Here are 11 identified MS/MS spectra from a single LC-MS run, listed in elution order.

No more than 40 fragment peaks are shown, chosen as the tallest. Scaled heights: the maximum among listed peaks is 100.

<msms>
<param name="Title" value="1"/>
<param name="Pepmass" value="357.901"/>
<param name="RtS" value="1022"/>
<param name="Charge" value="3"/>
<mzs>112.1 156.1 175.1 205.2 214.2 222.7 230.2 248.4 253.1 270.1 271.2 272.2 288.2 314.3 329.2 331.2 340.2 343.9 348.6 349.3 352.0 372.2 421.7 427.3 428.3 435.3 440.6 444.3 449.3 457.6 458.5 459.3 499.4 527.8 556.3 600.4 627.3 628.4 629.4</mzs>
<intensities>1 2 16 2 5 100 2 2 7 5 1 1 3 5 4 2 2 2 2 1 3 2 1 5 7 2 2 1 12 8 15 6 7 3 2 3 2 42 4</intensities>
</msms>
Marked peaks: 175.1 is y1; 222.7 is y3 2+; 329.2 is b1; 427.3 is y3-NH3; 428.3 is b2; 449.3 is b6 2+; 499.4 is b3; 556.3 is y4-NH3; 628.4 is b4; 629.4 is b4 M+1
Suggested sequence: (tmt)-VVAEIRR, secure
Backbone bonds with an ion: 5 of 6
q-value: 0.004

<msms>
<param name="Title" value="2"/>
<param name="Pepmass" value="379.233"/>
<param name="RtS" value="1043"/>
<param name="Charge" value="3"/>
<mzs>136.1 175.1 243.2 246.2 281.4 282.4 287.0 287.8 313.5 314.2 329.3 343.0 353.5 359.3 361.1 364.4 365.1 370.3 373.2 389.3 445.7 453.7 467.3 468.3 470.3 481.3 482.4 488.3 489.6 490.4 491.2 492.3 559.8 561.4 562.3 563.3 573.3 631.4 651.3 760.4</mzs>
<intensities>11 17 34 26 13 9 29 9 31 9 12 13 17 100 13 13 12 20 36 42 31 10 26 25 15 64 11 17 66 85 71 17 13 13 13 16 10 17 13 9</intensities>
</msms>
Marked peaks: 136.1 is immonium Y; 175.1 is y1; 243.2 is b2 2+; 246.2 is y2; 329.3 is b1; 359.3 is y3; 373.2 is precursor-H2O 3+; 389.3 is b4 2+; 445.7 is b5 2+; 467.3 is b2-H2O; 470.3 is y4-H2O; 481.3 is b6 2+; 488.3 is y4; 631.4 is b3-NH3; 651.3 is y5
Suggested sequence: (tmt)-VRYELAR, secure
Backbone bonds with an ion: 6 of 6
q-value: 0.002

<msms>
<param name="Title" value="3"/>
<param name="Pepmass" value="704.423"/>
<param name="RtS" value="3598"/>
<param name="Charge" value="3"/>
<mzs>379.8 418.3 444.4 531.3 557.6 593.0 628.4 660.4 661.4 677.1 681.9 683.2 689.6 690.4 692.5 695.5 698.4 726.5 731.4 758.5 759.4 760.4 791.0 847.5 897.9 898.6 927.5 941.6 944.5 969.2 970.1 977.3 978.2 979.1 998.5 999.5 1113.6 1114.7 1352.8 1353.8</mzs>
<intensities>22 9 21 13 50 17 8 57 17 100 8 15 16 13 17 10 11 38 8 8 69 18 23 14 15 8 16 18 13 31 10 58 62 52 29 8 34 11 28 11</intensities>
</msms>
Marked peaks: 379.8 is y4 2+; 418.3 is b2; 444.4 is y5 2+; 531.3 is b3; 557.6 is y7 2+; 593.0 is y8 2+; 628.4 is y9 2+ or y3-NH3; 660.4 is b4; 661.4 is b4 M+1; 677.1 is y10 2+; 698.4 is precursor-H2O 3+; 726.5 is y11 2+; 731.4 is a5; 758.5 is y4; 759.4 is b5; 760.4 is b5 M+1; 847.5 is y13 2+; 897.9 is y14 2+; 927.5 is b7; 969.2 is b14 2+; 998.5 is b8; 999.5 is b8 M+1; 1113.6 is y7; 1114.7 is y7 M+1; 1352.8 is y10; 1353.8 is y10 M+1
Suggested sequence: (tmt)-STIEVPAAPEEILK(tmt)R, secure
Backbone bonds with an ion: 10 of 14
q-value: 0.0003

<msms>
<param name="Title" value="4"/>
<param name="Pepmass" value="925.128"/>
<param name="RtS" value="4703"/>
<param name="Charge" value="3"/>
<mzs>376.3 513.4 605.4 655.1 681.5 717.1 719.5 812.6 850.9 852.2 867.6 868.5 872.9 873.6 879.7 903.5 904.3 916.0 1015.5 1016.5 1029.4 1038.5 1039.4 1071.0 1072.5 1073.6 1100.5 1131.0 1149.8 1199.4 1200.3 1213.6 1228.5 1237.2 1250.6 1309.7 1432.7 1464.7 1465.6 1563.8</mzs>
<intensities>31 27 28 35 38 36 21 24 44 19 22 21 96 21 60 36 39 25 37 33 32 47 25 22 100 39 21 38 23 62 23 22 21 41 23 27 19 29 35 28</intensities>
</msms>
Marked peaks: 376.3 is y1; 605.4 is y3-NH3; 681.5 is b9 2+; 717.1 is b10 2+; 719.5 is b4; 872.9 is b13 2+; 1029.4 is y6; 1100.5 is y7; 1149.8 is b17 2+; 1199.4 is y18 2+ or b18 2+; 1228.5 is y8; 1432.7 is b10
Suggested sequence: (tmt)-FNEVSC(nem)QQAAIQAYEDM(ox)VK(tmt), probable
Backbone bonds with an ion: 8 of 18
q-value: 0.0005

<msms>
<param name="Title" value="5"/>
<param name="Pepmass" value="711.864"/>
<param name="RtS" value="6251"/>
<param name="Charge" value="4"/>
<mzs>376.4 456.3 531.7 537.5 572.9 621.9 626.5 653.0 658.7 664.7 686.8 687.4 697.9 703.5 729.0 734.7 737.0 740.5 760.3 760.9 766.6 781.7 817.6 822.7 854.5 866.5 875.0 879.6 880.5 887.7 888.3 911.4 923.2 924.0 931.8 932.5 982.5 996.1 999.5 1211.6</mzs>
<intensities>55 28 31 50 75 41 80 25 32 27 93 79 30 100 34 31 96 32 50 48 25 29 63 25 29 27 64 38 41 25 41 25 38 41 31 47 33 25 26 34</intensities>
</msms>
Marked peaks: 376.4 is y1; 456.3 is b6 2+; 537.5 is y8 2+; 572.9 is y9 2+; 621.9 is y14 3+; 626.5 is b4; 664.7 is y16 3+; 686.8 is y10 2+; 737.0 is b11 2+; 740.5 is y17 3+; 760.3 is y11 2+; 817.6 is y12 2+; 854.5 is b5; 875.0 is y13 2+; 911.4 is b6; 931.8 is y14 2+; 982.5 is b7; 996.1 is y16 2+; 1211.6 is b9
Suggested sequence: (tmt)-AIVIC(nem)GANDNFC(nem)AGADIHGFK(tmt), secure
Backbone bonds with an ion: 11 of 20
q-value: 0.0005

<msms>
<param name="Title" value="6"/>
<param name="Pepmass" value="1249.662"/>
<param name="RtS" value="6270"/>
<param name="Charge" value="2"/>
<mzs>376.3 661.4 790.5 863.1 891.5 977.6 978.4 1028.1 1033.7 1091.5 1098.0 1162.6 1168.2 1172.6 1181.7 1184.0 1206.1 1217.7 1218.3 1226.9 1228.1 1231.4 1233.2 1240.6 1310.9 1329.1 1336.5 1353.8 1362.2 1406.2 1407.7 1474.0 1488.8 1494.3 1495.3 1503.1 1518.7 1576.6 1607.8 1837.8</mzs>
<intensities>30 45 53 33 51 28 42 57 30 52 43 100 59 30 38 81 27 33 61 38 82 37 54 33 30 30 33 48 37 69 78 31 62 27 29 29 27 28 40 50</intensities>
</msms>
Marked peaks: 376.3 is y1; 661.4 is y3; 790.5 is y4; 891.5 is y5; 978.4 is b7; 1091.5 is b8; 1162.6 is b9 or y8; 1240.6 is precursor-H2O 2+; 1336.5 is b11 or y10; 1407.7 is y11; 1518.7 is b13-H2O; 1607.8 is b14; 1837.8 is b16
Suggested sequence: (tmt)-TFGC(nem)GSAIASSSLATEWVK(tmt), probable
Backbone bonds with an ion: 6 of 18
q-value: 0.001

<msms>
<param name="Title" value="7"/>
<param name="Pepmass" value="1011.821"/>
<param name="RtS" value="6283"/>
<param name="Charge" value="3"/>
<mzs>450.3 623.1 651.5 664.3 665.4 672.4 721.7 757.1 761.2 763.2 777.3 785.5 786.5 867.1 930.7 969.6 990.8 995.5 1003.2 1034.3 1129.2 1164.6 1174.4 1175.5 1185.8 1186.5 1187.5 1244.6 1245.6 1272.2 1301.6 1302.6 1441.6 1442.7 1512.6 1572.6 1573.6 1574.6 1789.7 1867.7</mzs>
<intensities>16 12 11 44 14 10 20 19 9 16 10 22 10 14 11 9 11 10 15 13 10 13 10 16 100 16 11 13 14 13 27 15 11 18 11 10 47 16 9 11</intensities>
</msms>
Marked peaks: 623.1 is y10 2+; 651.5 is y11 2+; 664.3 is y5; 665.4 is y5 M+1; 761.2 is y13 2+; 777.3 is y6; 785.5 is b11 2+; 867.1 is b12 2+; 930.7 is y17 2+; 1034.3 is y8; 1129.2 is b17 2+; 1174.4 is b6; 1185.8 is b18 2+; 1244.6 is y10; 1301.6 is y11; 1302.6 is y11 M+1; 1441.6 is b9; 1512.6 is b10; 1789.7 is b13
Suggested sequence: (tmt)-YFYDQC(nem)PAVAGYGPIEQLPDYNR, probable
Backbone bonds with an ion: 9 of 22
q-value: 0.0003

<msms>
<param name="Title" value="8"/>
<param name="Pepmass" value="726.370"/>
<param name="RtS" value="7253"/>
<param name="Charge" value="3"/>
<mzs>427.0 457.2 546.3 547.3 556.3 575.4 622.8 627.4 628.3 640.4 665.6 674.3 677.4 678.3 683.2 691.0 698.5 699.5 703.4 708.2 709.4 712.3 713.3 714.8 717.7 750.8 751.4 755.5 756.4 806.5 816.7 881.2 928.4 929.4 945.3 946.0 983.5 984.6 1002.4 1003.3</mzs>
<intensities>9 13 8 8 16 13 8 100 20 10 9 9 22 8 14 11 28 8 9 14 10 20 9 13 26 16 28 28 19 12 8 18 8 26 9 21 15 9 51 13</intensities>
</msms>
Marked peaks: 546.3 is y4; 622.8 is b9 2+; 640.4 is b4; 677.4 is y5; 678.3 is y5 M+1; 755.5 is b5; 806.5 is y6; 881.2 is b13 2+; 983.5 is b7; 984.6 is b7 M+1; 1002.4 is b15 2+
Suggested sequence: (tmt)-LLALDPMMEQEMEEIR, probable
Backbone bonds with an ion: 9 of 15
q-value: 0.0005

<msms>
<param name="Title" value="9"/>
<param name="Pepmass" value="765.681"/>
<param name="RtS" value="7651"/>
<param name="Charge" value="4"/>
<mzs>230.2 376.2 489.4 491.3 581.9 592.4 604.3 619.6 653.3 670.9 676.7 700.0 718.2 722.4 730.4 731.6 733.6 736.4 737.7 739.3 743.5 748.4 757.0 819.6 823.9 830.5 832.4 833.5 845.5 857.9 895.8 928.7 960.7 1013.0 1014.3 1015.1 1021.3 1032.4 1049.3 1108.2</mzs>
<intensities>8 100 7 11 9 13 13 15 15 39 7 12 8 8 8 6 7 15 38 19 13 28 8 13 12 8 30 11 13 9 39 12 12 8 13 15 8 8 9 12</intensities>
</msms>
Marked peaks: 376.2 is y1; 489.4 is y2; 604.3 is y3; 739.3 is y16 3+; 832.4 is y4; 833.5 is y4 M+1; 845.5 is b6; 895.8 is y11 2+; 928.7 is b14 2+; 1032.4 is y6; 1049.3 is b17-H2O 2+; 1108.2 is y16 2+
Suggested sequence: (tmt)-VTQDATPGSALDK(tmt)ITASLC(nem)DLK(tmt), probable
Backbone bonds with an ion: 8 of 21
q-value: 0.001

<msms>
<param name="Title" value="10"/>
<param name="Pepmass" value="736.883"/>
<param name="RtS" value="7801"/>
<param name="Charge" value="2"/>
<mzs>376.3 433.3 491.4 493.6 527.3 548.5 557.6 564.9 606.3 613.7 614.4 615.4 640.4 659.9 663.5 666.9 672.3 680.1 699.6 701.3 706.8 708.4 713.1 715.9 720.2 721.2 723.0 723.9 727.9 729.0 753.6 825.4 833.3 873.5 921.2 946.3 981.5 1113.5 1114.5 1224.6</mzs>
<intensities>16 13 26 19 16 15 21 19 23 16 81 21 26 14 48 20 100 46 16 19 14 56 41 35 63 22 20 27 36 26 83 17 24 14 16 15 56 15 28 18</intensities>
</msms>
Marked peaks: 527.3 is b3; 640.4 is b4; 720.2 is y6; 721.2 is y6 M+1; 727.9 is precursor-H2O 2+; 753.6 is b5; 833.3 is y7; 946.3 is y8; 981.5 is b6; 1224.6 is b9
Suggested sequence: (tmt)-ALLLLC(nem)GGEDD, secure
Backbone bonds with an ion: 5 of 10
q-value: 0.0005

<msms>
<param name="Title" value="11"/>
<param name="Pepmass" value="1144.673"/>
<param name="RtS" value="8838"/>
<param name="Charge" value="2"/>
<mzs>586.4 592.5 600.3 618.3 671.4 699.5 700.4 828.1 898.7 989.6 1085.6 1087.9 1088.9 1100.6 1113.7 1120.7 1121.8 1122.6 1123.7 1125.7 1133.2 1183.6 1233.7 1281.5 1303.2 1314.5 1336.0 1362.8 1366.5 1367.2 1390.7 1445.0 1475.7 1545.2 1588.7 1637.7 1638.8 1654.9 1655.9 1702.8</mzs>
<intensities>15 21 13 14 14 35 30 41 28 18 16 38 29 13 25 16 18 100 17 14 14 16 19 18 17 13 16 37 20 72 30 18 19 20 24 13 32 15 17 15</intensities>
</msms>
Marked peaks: 586.4 is y3; 600.3 is b4-H2O; 618.3 is b4; 989.6 is b7-H2O; 1120.7 is b8; 1233.7 is b9; 1362.8 is b10; 1475.7 is b11; 1588.7 is b12; 1702.8 is b14
Suggested sequence: (tmt)-VSSDNQFLLELIGGPLK(tmt), secure
Backbone bonds with an ion: 7 of 16
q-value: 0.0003

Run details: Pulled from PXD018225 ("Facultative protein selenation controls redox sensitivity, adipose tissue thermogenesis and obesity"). Material from Mus musculus was analysed. The protease here was trypsin. Instrument = LTQ Orbitrap Velos; fragmentation = CID. The fragment scans are low resolution (about ±0.5 m/z).